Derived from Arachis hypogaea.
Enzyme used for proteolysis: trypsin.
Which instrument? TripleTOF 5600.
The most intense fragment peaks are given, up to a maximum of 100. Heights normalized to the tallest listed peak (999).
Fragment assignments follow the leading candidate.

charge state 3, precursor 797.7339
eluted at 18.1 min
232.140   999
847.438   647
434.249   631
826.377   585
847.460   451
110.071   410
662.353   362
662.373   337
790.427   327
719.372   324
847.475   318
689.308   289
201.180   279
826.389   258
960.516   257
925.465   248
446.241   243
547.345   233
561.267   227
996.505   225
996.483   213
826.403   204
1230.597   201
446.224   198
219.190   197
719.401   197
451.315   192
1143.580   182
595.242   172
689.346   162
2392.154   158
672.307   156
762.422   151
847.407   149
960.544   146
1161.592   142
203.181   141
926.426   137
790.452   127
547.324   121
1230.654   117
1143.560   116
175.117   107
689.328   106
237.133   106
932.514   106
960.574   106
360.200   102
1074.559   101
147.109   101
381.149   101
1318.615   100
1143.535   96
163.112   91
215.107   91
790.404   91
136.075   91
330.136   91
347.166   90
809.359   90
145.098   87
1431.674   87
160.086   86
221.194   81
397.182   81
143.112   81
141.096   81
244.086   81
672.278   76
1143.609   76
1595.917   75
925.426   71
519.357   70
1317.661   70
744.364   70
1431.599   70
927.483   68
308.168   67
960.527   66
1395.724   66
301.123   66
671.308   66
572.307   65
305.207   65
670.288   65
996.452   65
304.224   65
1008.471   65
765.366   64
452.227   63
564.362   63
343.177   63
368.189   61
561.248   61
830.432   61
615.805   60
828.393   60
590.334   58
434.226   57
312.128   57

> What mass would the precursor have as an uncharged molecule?
The neutral mass is 2390.180 Da, from (m/z − 1.00728) × 3.

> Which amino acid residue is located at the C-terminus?
R = arginine.

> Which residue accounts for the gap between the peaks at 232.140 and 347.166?
It works out to 115.026, which fits aspartate (D) (residue mass 115.027).

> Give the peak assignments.
imm. H = 110.071, y1 = 175.117, y4-NH3²⁺ = 215.107, y2 = 232.140, y3-NH3 = 330.136, y3 = 347.166, b1 = 434.249, y4 = 446.241, b2 = 547.345, y5 = 561.267, y11²⁺ = 615.805, b3 = 662.373, y6-H2O = 671.308, y6-NH3 = 672.307, y6 = 689.328, b4 = 719.401, b5 = 790.427, y7-NH3 = 809.359, y7 = 826.377, y16-NH3²⁺ = 828.393, b6-NH3 = 830.432, b6 = 847.438, y8 = 925.465, b7 = 960.527, y9 = 996.483, b8 = 1074.559, y10 = 1143.560, b9-H2O = 1143.609, b9 = 1161.592, y11 = 1230.597, b11 = 1395.724, y13 = 1431.674

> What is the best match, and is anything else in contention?
[+304.2054]-EIN[+0.9840]GAGINSSFAVHQDVDGR
Conf.: 99%

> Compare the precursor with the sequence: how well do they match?
From the calculated m/z, 797.7329, an error of +1.2 ppm follows.

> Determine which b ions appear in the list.
b1, b2, b3, b4, b5, b6, b7, b8, b9 and b11.

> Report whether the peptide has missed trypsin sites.
No, none.